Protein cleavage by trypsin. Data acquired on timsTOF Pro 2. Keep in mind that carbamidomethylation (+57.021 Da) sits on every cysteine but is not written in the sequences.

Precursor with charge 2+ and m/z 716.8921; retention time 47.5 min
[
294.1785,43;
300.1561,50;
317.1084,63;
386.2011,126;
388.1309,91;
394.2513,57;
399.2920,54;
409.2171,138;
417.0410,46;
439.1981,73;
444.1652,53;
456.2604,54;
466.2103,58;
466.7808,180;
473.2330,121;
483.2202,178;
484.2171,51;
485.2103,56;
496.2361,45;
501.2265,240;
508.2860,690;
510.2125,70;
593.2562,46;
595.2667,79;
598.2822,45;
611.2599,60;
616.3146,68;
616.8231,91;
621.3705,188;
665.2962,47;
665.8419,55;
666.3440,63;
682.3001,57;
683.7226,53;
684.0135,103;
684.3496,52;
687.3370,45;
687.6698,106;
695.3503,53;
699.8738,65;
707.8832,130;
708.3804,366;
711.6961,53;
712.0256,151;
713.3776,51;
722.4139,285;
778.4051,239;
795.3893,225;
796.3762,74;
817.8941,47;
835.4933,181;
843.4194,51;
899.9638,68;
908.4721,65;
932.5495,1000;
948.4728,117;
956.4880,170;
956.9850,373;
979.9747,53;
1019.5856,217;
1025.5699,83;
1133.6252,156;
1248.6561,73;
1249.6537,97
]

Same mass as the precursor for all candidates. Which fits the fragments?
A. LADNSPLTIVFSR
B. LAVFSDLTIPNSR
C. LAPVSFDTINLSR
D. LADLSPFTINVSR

A (LADNSPLTIVFSR).

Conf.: very strong
Annotated peaks: y3+ 409.2171 | y4+ 508.2860 | y5+ 621.3705 | y6+ 722.4139 | y7+ 835.4933 | y8+ 932.5495 | y8++ 466.7808 | y9+ 1019.5856 | y10+ 1133.6252 | y11+ 1248.6561 | b3+ 300.1561 | b5+ 501.2265 | b6+ 598.2822 | y11-NH3++ 616.3146 | b5-H2O+ 483.2202 | b8-NH3+ 795.3893 | b9-NH3+ 908.4721 | a5+ 473.2330 | precursor-H2O++ 707.8832 | precursor-NH3++ 708.3804 | DNS internal 317.1084 | y11+ iso1 1249.6537